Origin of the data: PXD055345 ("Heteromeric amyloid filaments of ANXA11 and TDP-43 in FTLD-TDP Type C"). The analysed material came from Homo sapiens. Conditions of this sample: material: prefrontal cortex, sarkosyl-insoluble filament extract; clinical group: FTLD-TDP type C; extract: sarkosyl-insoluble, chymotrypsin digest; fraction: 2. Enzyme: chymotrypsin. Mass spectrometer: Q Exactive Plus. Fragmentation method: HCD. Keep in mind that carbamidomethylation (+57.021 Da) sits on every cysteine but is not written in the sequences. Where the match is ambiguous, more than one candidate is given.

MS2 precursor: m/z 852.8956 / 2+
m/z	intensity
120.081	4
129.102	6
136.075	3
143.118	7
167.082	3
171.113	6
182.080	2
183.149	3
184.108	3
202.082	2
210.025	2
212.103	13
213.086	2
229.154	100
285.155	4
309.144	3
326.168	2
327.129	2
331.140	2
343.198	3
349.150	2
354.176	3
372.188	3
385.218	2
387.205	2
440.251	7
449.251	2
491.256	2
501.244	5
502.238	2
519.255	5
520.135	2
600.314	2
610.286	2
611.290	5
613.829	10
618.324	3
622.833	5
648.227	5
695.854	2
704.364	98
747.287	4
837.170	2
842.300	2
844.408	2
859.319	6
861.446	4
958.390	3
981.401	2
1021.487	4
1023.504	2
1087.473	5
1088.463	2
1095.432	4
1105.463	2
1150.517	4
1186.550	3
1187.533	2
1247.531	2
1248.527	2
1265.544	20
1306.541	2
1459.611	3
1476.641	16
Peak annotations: 120.081: imm. F; 143.118: a2; 171.113: b2; 184.108: PN-CO internal; 202.082: NS internal; 212.103: PN internal; 213.086: DP internal; 229.154: y2; 285.155: b3; 326.168: y3-NH3; 327.129: DPN internal; 331.140: NSF-H2O internal; 343.198: y3; 349.150: NSF internal; 354.176: b4-H2O; 372.188: b4; 440.251: y4; 501.244: b5-H2O; 519.255: b5; 520.135: DCED internal; 600.314: b6-H2O; 618.324: b6; 861.446: b8; 1087.473: y9; 1150.517: b10; 1186.550: y10; 1247.531: b11-H2O; 1248.527: b11-NH3; 1265.544: b11; 1459.611: b13-NH3; 1476.641: b13
Rank 1: AVNSFVKDCEDPNPL
Conf.: 0.99
Modified residues: only the fixed ones | Molecular formula: C73H113N19O26S | Theoretical neutral mass: 1703.7825 Da | Precursor mass error: -3.4 ppm | Intensity explained: 55% | Backbone bonds with an ion: 10 of 14 | Measured neutral mass: 1703.777 Da | Peptide ends: one end was not made by the enzyme | Residues whose order the peaks leave open: A1-V2, K7-D8, C9-E10, P14-L15